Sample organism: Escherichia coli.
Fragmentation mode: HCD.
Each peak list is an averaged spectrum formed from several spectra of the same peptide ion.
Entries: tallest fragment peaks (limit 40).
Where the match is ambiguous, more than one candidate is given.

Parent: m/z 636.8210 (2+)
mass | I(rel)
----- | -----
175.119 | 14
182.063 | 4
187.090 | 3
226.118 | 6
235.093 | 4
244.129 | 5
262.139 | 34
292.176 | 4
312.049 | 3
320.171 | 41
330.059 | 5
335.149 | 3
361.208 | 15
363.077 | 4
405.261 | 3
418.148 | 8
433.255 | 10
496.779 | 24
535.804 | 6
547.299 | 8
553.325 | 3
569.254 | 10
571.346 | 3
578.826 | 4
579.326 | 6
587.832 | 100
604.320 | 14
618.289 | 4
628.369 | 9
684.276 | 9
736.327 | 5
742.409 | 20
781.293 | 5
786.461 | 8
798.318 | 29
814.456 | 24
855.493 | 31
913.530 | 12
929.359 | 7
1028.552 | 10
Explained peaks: y2 +DK = 262.139 | y3 +V = 361.208 | y5 +PI = 571.346 | y6 +G = 628.369 | y7 +N = 742.409 | y8 +L = 855.493 | y9++ +H = 496.779 | y10++ +L = 553.325 | b3 +S(ph)LH = 418.148 | y2-H2O = 244.129 | b3-H3PO4 = 320.171 | b4-H3PO4 = 433.255 | b5-H3PO4 = 547.299 | b6-H3PO4 = 604.320 | b8-H3PO4 = 814.456 | b9-H3PO4 = 913.530 | b10-H3PO4 = 1028.552 | p-H3PO4++ = 587.832
Peptide candidates:
#1 S(ph)LHLNGPIVDK, confident
Calculated mass: 1271.6275 Da | Intensity explained: 72% | Bond coverage: 8 of 10 | Species: Escherichia coli | Residues the ladder does not order: P7-I8, D10-K11